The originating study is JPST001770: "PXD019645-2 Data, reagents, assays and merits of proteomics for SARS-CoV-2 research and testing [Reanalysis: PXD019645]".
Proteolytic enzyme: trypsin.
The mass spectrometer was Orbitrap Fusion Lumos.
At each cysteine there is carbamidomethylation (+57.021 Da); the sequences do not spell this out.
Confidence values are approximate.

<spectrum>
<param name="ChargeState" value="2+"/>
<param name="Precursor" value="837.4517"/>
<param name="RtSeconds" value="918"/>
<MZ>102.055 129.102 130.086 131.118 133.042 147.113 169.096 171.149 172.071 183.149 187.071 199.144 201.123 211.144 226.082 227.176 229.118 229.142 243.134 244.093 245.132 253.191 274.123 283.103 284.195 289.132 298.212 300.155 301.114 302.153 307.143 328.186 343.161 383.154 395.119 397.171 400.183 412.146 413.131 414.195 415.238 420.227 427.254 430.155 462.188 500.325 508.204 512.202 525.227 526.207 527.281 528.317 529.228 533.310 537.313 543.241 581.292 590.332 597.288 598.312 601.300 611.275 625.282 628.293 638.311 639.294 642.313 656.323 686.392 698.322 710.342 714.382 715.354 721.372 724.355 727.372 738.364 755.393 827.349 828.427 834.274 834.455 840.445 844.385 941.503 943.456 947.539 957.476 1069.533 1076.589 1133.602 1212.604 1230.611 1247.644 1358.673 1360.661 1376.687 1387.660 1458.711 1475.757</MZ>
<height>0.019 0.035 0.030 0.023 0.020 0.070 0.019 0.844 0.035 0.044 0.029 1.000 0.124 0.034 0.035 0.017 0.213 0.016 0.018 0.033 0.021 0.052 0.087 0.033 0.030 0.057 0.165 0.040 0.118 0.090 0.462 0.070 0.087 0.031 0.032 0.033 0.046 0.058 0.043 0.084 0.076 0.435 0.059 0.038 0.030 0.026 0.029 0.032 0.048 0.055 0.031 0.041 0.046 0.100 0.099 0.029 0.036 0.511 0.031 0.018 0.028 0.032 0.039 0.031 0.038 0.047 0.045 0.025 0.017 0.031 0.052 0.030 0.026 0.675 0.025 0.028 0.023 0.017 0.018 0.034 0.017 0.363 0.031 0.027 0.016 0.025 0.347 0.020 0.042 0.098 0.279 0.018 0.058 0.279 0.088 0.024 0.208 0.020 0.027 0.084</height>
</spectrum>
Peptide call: VVVENGELIMGILCK (secure, 99%)
Modifications: only the fixed ones
Calculated mass: 1672.8892 Da
Intensity explained: 82%
Bond coverage: 13 of 14
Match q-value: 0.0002
Peak identities: 102.055 [imm. E] | 129.102 [y1-H2O] | 130.086 [y1-NH3] | 133.042 [imm. C(cam)] | 147.113 [y1] | 171.149 [a2] | 172.071 [internal-NG] | 187.071 [internal-GE] | 199.144 [b2] | 201.123 [internal-VE-CO] | 226.082 [internal-EN-H2O] | 227.176 [internal-LI] | 229.118 [internal-VE] | 243.134 [internal-EL] | 244.093 [internal-EN] | 245.132 [internal-IM] | 274.123 [internal-LC] | 283.103 [internal-ENG-H2O] | 284.195 [internal-GIL] | 289.132 [y2-H2O] | 298.212 [b3] | 300.155 [internal-GEL] | 301.114 [internal-ENG] | 302.153 [internal-IMG] | 307.143 [y2] | 328.186 [internal-VVE] | 343.161 [internal-VEN] | 400.183 [internal-VENG] | 414.195 [internal-NGEL] | 415.238 [internal-LIMG] | 420.227 [y3] | 427.254 [b4] | 430.155 [internal-ENGE] | 533.310 [y4] | 581.292 [b6-NH3] | 590.332 [y5] | 721.372 [y6] | 834.455 [y7] | 840.445 [b8] | 947.539 [y8] | 1076.589 [y9] | 1133.602 [y10] | 1230.611 [y11-NH3] | 1247.644 [y11] | 1358.673 [y12-H2O] | 1376.687 [y12] | 1475.757 [y13]